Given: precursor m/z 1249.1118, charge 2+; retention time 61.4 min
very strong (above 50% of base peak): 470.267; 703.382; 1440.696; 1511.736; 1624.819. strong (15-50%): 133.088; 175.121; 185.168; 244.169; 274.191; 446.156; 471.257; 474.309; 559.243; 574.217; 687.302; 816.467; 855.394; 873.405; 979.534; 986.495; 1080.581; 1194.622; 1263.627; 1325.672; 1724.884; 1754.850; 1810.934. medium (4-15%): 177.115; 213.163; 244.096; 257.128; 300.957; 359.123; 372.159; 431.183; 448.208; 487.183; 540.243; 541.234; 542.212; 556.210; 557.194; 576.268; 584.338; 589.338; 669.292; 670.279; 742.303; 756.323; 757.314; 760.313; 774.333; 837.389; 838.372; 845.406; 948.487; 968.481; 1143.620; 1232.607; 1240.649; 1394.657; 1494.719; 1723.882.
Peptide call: LSDDQQSVIADMNTYINDSIVR
P(correct): 99%
PTMs: none
Elemental formula: C104H169N29O40S
Monoisotopic mass: 2496.1802 Da
Precursor neutral mass: 2496.209 Da
Assigned peaks: 175.121 = y1; 185.168 = int. VI-CO; 213.163 = int. VI; 244.096 = int. DQ; 257.128 = int. QQ; 274.191 = y2; 359.123 = int. DDQ; 431.183 = b4; 446.156 = int. SDDQ; 474.309 = y4; 487.183 = int. DDQQ; 541.234 = b5-H2O; 542.212 = b5-NH3; 559.243 = b5; 589.338 = y5; 669.292 = b6-H2O; 670.279 = b6-NH3; 687.302 = b6; 703.382 = y6; 756.323 = b7-H2O; 757.314 = b7-NH3; 774.333 = b7; 816.467 = y7; 845.406 = a8; 855.394 = b8-H2O; 873.405 = b8; 968.481 = b9-H2O; 979.534 = y8; 986.495 = b9; 1080.581 = y9; 1194.622 = y10; 1325.672 = y11; 1440.696 = y12; 1494.719 = y13-NH3; 1511.736 = y13; 1624.819 = y14; 1723.882 = y15; 1724.884 = y15 isotope; 1810.934 = y16

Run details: Conditions of this sample: material: bacterial cells; medium: meat simulation medium; time: exponential growth phase. Enzyme: trypsin. The instrument was Q Exactive HF-X, and the fragmentation method was HCD.